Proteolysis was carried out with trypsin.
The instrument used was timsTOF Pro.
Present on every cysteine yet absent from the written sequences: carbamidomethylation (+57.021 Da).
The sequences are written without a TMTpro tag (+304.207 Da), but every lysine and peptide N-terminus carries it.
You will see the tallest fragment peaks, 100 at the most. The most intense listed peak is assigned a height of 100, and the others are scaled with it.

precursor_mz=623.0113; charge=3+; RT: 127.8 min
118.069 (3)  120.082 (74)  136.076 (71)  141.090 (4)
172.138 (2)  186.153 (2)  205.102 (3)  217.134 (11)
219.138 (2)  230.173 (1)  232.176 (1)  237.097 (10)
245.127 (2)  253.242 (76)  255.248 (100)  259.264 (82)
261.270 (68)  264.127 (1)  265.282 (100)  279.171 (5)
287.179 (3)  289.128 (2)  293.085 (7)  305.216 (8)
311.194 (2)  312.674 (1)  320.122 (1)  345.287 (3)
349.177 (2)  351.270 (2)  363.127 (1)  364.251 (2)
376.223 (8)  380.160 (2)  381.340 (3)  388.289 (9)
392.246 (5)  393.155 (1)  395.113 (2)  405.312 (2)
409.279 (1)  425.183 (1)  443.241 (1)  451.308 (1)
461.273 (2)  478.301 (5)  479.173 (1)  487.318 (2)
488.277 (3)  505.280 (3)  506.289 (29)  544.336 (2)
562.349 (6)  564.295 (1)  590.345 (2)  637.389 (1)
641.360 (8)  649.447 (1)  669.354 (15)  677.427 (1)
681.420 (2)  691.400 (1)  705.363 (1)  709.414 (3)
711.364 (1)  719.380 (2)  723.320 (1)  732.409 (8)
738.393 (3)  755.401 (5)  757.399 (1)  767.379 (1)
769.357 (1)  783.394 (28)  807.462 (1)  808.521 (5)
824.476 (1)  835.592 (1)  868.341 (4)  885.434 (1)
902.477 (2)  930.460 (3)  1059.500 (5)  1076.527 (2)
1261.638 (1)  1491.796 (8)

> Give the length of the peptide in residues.
A total of 10 residues.

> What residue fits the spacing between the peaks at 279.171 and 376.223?
The residue matching the gap of 97.052 is proline (P), residue mass 97.053.

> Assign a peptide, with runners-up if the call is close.
SNYNFEKPFL (near certain)

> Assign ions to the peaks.
| m/z | ion |
|---|---|
| 120.082 | imm. F |
| 136.076 | imm. Y |
| 279.171 | y2 |
| 305.216 | whole tag |
| 364.251 | a1 |
| 376.223 | y3 |
| 392.246 | b1 |
| 425.183 | internal YNF |
| 478.301 | a2 |
| 488.277 | b2-H2O |
| 506.289 | b2 |
| 641.360 | a3 |
| 669.354 | b3 |
| 677.427 | internal KPF |
| 709.414 | internal FEK |
| 738.393 | y9 2+ |
| 755.401 | a4 |
| 783.394 | b4 |
| 808.521 | y4 |
| 930.460 | b5 |
| 1059.500 | b6 |
| 1491.796 | b7 |

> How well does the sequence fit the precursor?
A theoretical m/z of 623.0130 puts the error at -2.8 ppm.

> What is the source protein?
GTP-binding nuclear protein Ran (I79_002522, G3GXN1), residues 150 to 159; the same sequence is also encoded elsewhere (other genes: 6).